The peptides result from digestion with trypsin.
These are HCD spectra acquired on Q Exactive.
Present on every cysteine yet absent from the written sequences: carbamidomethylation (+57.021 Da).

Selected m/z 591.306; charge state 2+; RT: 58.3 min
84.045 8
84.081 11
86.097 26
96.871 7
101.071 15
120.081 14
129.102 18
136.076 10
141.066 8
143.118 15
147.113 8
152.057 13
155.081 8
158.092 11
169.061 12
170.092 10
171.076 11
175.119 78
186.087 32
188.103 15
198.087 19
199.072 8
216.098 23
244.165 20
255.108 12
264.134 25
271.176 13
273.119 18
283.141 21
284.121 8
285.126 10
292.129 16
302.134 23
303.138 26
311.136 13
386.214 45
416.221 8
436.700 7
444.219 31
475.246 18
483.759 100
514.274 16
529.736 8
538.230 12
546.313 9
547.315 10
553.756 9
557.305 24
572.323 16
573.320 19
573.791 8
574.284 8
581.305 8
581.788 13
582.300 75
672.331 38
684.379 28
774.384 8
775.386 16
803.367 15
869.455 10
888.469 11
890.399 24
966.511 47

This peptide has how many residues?
Length: 11 residues.

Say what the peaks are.
mz,ion
84.045,imm(Q-NH3)
86.097,imm(L/I)
101.071,a1
155.081,int(PG)
158.092,y1-NH3
175.119,y1
186.087,int(GQ)
188.103,a2
198.087,b2-H2O
199.072,b2-NH3
216.098,b2
283.141,int(PGQ)
386.214,y3
475.246,y9-NH3++
483.759,y9++
514.274,y4
538.230,b6-NH3
581.305,int(PGQGLQ)
582.300,p-H2O++
684.379,y6
869.455,y8
966.511,y9

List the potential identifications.
QSPGQGLQPNR
Certainty: firm, 99%

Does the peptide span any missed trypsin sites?
None.

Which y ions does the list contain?
y1, y3, y4, y6, y8 and y9.